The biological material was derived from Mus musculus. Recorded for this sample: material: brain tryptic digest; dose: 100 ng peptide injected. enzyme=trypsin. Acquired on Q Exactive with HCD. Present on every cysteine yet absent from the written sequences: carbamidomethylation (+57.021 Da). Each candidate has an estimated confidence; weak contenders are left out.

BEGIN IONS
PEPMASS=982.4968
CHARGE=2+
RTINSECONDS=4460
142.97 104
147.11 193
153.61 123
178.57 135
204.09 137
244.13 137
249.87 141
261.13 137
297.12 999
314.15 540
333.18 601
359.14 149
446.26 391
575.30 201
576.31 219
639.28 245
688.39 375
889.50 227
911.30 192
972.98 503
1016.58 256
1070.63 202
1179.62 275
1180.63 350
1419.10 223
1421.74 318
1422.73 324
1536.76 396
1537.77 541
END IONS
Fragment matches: 147.11 is y1, 297.12 is b3-17, 314.15 is b3, 333.18 is y3, 446.26 is y4, 575.30 is y5, 639.28 is b6-18, 688.39 is y6, 1016.58 is y9, 1179.62 is y10, 1180.63 is y10+i, 1422.73 is y12, 1537.77 is y13
Proposed sequence: QGQIDDQYQSLLELGEK
Confidence: fair, 65%
Lower-ranked matches: QGQIDNQYQSLLELGEK picked at isotope +1 - speculative, 30%
The evidence is split between these peptides.